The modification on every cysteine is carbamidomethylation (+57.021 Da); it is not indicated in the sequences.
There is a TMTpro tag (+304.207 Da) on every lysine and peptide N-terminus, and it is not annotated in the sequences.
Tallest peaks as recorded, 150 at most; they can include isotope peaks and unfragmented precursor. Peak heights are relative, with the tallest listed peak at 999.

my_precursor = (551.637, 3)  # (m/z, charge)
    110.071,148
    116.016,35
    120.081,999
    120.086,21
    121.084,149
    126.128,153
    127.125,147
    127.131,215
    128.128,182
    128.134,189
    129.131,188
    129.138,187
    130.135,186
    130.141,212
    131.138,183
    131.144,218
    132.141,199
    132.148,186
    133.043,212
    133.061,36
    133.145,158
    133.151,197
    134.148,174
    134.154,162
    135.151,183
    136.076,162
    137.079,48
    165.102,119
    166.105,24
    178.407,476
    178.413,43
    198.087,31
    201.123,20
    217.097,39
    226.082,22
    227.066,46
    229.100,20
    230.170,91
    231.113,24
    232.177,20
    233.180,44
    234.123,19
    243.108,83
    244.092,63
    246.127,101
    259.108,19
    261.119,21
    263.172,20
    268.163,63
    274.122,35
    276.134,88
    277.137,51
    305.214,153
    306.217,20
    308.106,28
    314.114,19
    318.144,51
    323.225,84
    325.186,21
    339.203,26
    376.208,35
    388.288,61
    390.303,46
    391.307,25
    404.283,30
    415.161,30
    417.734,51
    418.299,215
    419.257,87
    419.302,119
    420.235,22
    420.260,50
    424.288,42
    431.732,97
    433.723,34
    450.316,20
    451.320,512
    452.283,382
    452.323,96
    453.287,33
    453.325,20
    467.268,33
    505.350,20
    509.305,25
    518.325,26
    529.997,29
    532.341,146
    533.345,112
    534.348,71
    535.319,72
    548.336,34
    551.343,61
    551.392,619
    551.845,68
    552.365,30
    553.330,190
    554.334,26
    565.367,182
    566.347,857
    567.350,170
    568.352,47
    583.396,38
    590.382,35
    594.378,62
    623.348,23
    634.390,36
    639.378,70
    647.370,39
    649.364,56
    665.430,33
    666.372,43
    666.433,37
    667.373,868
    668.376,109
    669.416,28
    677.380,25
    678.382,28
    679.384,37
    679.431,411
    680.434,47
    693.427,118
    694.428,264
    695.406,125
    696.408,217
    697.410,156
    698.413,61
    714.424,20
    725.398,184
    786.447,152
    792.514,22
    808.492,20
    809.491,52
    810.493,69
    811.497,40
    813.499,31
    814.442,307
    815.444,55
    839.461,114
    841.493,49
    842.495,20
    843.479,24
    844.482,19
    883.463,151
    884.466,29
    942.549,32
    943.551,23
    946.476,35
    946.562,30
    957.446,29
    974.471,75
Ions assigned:
imm(F): 120.081
imm(F) M+1: 121.084
reporter: 126.128
reporter: 127.125
reporter: 127.131
reporter: 128.128
reporter: 128.134
reporter: 129.131
reporter: 129.138
reporter: 130.135
reporter: 130.141
reporter: 131.138
reporter: 131.144
reporter: 132.141
reporter: 132.148
imm(C(cam)): 133.043
reporter: 133.145
reporter: 133.151
reporter: 134.148
reporter: 134.154
reporter: 135.151
internal CL-CO: 246.127
internal CL: 274.122
tag ion: 305.214
tag ion M+1: 306.217
internal FC: 308.106
y4++: 420.235
a1+: 424.288
y1+: 451.320
b1+: 452.283
y1+ M+1: 452.323
b1+ M+1: 453.287
y1+ M+2: 453.325
b2-H2O+: 535.319
y2-H2O+: 548.336
b2+: 553.330
b2+ M+1: 554.334
y2+: 566.347
y2+ M+1: 567.350
y2+ M+2: 568.352
a3+: 639.378
b3-H2O+: 649.364
b3+: 667.373
b3+ M+1: 668.376
y3+: 679.431
y3+ M+1: 680.434
a4+: 786.447
b4+: 814.442
b4+ M+1: 815.444
y4+: 839.461
a5+: 946.476
b5-NH3+: 957.446
b5+: 974.471
Best candidate: FTNFCLDK
Confidence in the match: 0.99
Theoretical neutral mass: 1651.8889 Da | Protein match: Zinc finger CCHC domain-containing protein 8 (ZCCHC8, Q6NZY4) | Organism: Homo sapiens | Peptide ends: one end was not made by the enzyme | Order not shown by the fragments: none

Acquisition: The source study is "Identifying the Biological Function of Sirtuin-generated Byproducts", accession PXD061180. The biological source of the sample is Homo sapiens. Experimental condition: strain: HCT116; material: cell lysate; extract: soluble fraction after 48-58 °C heat gradient; multiplexed treatments: water control, O-acetyl-ADP-ribose, ADP-ribose, nicotinamide, NAD, AMP (1 mM each). The peptides come from proteins digested with trypsin. The fragmentation method was HCD, and the measurements were made on Orbitrap Fusion Lumos.